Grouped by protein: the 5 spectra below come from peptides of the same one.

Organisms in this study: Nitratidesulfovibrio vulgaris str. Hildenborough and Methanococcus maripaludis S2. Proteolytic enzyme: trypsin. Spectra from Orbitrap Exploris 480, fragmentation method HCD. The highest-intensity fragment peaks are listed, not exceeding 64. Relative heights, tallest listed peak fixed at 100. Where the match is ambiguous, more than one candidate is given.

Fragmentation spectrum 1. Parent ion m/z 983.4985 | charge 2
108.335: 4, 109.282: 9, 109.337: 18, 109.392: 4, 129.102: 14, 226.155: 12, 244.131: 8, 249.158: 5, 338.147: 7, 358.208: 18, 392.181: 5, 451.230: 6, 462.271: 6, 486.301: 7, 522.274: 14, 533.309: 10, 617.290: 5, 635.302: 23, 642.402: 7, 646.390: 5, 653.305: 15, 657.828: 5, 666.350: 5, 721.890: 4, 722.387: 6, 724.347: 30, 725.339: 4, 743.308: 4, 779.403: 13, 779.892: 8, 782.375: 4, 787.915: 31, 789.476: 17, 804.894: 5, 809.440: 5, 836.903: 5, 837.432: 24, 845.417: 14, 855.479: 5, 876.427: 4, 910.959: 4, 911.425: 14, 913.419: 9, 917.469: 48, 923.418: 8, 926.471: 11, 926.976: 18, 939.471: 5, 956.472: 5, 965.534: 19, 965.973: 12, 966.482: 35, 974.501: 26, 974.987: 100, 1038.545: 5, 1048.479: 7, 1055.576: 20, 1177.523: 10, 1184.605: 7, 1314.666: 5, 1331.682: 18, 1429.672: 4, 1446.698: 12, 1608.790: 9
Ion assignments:
ion	m/z
y3	358.208
y4	486.301
y5	642.402
y6	789.476
y8	1055.576
y9	1184.605
y10	1331.682
y10^2	666.350
y11	1446.698
y12^2	787.915
y13^2	845.417
b3	392.181
b5	635.302
b6	782.375
b7	911.425
b8	1048.479
b9	1177.523
b12	1608.790
b12^2	804.894
b14^2	917.469
y2-NH3	244.131
y8-NH3	1038.545
y10-NH3	1314.666
y10-NH3^2	657.828
y11-NH3	1429.672
y12-NH3^2	779.403
y13-NH3^2	836.903
b5-H2O	617.290
a2	249.158
p-H2O^2	974.501
p-NH3^2	974.987
int KP	226.155
Best hit: LYDKDFEHEFRKPKN - near certain

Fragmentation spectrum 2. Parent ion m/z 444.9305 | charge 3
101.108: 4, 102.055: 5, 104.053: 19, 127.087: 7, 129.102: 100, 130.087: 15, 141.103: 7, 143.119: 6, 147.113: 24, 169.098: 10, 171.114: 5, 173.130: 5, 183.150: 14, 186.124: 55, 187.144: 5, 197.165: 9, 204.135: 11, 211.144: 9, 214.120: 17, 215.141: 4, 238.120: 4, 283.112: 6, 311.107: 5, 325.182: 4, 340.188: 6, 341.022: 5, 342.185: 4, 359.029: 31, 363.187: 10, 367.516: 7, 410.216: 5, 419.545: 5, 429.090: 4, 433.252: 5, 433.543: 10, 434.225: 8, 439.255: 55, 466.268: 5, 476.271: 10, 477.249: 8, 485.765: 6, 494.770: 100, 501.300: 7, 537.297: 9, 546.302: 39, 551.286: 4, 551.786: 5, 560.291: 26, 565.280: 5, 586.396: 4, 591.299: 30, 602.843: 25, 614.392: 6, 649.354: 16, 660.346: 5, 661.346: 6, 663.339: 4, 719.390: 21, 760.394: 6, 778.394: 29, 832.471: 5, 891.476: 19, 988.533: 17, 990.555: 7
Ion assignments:
ion	m/z
y1	147.113
y3	363.187
y4	476.271
y5	591.299
y6	719.390
y7	832.471
y9	990.555
y10^2	546.302
y11^2	602.843
b5	501.300
b6	614.392
y1-H2O	129.102
y1-NH3	130.087
y10-H2O^2	537.297
a1	101.108
a6	586.396
p-NH3^3	439.255
imm E	102.055
Best hit: KITGTLKDISEK - near certain
Likely also present: NVMPLESKTEGK, charge 3, m/z 444.90; its peaks: y2 204.135, b2 214.120, y4 434.225, y6 649.354, y7 778.394, y8 891.476, y9 988.533

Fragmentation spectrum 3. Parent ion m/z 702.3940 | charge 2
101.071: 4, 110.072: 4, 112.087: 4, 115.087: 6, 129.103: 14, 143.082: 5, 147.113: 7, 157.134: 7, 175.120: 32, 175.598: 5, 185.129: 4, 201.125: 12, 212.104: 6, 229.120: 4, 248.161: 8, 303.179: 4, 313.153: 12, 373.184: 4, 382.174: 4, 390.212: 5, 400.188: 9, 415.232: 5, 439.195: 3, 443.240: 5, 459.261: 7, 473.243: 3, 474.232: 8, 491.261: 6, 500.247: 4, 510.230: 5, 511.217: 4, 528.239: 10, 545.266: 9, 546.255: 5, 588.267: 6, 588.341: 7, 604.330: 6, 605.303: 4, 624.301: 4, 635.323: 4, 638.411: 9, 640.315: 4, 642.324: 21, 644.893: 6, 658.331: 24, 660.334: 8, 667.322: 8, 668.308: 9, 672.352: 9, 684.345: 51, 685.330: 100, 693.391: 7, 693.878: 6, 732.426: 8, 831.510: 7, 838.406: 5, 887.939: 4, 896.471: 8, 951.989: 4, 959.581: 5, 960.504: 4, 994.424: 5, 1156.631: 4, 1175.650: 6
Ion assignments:
ion	m/z
y1	147.113
y2	248.161
y6	604.330
y7	732.426
y8	831.510
y9	959.581
y11	1175.650
y11^2	588.341
b2	229.120
b6	672.352
b11	1156.631
y1-H2O	129.103
a2	201.125
p-H2O^2	693.391
p-NH3^2	693.878
Best hit: DISEKVKGEGITK - near certain

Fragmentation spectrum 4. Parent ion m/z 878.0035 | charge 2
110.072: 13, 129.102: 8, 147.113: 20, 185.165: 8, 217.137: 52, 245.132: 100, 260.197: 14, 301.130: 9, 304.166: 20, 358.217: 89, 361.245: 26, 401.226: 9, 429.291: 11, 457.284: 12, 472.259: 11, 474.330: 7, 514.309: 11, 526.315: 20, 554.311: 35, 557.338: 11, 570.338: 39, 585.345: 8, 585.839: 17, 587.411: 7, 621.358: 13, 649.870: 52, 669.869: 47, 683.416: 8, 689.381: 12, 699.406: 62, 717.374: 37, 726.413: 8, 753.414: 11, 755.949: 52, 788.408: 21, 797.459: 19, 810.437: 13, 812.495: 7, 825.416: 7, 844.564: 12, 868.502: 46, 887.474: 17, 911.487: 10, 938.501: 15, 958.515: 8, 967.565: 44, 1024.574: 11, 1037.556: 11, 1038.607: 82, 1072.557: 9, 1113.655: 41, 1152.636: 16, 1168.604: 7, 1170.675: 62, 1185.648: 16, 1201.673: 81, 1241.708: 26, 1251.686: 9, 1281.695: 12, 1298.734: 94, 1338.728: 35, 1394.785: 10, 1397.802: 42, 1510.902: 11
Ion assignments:
ion	m/z
y1	147.113
y2	260.197
y3	361.245
y4	474.330
y5	587.411
y10	1113.655
y11	1170.675
y11^2	585.839
y12	1241.708
y12^2	621.358
y13	1298.734
y13^2	649.870
y14	1397.802
y14^2	699.406
y15	1510.902
y15^2	755.949
y16^2	812.495
b2	245.132
b3	358.217
b4	457.284
b5	514.309
b6	585.345
b12	1168.604
b13	1281.695
b14	1394.785
y1-H2O	129.102
b14-NH3^2	689.381
a2	217.137
a4	429.291
Best hit: MIIVGAGPGDKELITIK - very likely
Likely also present: FGVIHYAVANIPGAVAR, charge 2, m/z 877.99; its peaks: b3 304.166, b5 554.311, y6 570.338, b6 717.374, b7 788.408, y8 797.459, y9 868.502, b8 887.474, b9 958.515, y10 967.565, y11 1038.607, b10 1072.557, b11 1185.648, y12 1201.673, y13 1338.728

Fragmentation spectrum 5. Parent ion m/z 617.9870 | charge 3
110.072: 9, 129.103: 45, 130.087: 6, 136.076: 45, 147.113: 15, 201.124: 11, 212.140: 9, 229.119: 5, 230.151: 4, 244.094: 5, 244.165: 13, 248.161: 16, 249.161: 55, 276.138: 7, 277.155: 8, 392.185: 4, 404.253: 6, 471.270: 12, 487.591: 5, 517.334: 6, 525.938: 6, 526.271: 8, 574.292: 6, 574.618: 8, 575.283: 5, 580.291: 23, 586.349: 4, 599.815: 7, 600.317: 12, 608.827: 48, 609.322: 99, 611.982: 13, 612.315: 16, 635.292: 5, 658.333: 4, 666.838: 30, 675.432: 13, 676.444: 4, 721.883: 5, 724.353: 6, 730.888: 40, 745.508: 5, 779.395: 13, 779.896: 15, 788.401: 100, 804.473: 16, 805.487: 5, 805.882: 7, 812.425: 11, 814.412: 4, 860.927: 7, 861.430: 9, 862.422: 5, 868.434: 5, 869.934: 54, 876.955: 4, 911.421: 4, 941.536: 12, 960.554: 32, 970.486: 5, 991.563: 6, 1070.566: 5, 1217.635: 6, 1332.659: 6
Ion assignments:
ion	m/z
y1	147.113
y2	244.165
y5	675.432
y6	804.473
y7	941.536
y7^2	471.270
y8	1070.566
y9	1217.635
y9^2	609.322
y10	1332.659
y10^2	666.838
y11^2	730.888
y11^3	487.591
y12^2	788.401
y12^3	525.938
y13^2	869.934
y13^3	580.291
b2	277.155
b3	392.185
b7	911.421
y1-H2O	129.103
y1-NH3	130.087
y9-H2O^2	600.317
y10-NH3^2	658.333
y11-H2O^2	721.883
y12-H2O^2	779.395
y12-NH3^2	779.896
y13-H2O^2	860.927
y13-NH3^2	861.430
a2	249.161
p-H2O^3	611.982
p-NH3^3	612.315
imm H	110.072
imm Y	136.076
y12^3 isotope	526.271
Best hit: LYDKDFEHEFRKPK - near certain

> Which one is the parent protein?
Precorrin-4 C11-methyltransferase (cbiF, Q6LWP7, Methanococcus maripaludis).

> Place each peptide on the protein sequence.
MIIVGAGPGDKELITIK (4-20), KITGTLKDISEK (201-212), DISEKVKGEGITK (208-220), LYDKDFEHEFRKPK (240-253), LYDKDFEHEFRKPKN (240-254).

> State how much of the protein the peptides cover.
Coverage = 52/254 residues = 20%.